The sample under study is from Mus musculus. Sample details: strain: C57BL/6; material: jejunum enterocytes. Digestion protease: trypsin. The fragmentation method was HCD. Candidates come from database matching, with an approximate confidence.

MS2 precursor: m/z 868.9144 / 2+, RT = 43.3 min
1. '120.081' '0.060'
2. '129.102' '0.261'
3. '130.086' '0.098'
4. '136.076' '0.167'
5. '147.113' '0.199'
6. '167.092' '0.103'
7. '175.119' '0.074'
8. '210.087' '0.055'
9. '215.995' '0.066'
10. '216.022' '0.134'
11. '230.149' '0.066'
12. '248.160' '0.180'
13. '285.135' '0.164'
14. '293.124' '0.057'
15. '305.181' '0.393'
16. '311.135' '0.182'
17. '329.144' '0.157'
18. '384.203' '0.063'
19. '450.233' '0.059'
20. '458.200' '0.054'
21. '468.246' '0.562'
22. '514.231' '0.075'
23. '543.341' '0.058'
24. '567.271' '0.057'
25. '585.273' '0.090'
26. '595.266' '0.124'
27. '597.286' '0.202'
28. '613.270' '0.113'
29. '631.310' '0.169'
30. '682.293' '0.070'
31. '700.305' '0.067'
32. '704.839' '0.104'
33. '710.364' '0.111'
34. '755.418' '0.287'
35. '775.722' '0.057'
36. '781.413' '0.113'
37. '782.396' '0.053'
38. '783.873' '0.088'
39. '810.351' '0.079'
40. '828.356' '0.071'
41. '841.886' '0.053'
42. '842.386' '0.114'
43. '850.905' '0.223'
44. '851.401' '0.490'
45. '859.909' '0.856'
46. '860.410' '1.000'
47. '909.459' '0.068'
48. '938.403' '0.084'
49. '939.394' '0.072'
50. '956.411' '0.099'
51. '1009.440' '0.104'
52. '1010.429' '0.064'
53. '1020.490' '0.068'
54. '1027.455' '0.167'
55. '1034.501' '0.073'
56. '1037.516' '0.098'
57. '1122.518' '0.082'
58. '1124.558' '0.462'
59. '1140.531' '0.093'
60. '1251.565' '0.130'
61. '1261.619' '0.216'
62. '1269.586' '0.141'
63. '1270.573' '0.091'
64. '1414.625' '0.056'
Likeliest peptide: [+42.0106]-QGTFHSQQALEYGTK
P(correct): 0.65
Ion assignments:
- y1 +K, 147.113
- y2 +T, 248.160
- y3 +G, 305.181
- y4 +Y, 468.246
- y5 +E, 597.286
- y6 +L, 710.364
- y7 +A, 781.413
- y8 +Q, 909.459
- y9 +Q, 1037.516
- y10 +S, 1124.558
- y11 +H, 1261.619
- y11^2, 631.310
- y12^2 +F, 704.839
- y14^2 +GT, 783.873
- b3 +[+42.0106]-QGT, 329.144
- b5 +FH, 613.270
- b6 +S, 700.305
- b7 +Q, 828.356
- b8 +Q, 956.411
- b9 +A, 1027.455
- b9^2, 514.231
- b10 +L, 1140.531
- b11 +E, 1269.586
- y1-H2O, 129.102
- y1-NH3, 130.086
- y2-H2O, 230.149
- y4-H2O, 450.233
- y9-NH3, 1020.490
- b2-H2O, 210.087
- b3-H2O, 311.135
- b4-H2O, 458.200
- b5-H2O, 595.266
- b6-H2O, 682.293
- b7-H2O, 810.351
- b8-H2O, 938.403
- b8-NH3, 939.394
- b9-H2O, 1009.440
- b9-NH3, 1010.429
- b10-H2O, 1122.518
- b11-H2O, 1251.565
- b12-H2O, 1414.625
- a5, 585.273
- p-H2O^2, 859.909
- p-NH3^2, 860.410
- int. FH, 285.135
- Imm-F, 120.081
- Imm-Y, 136.076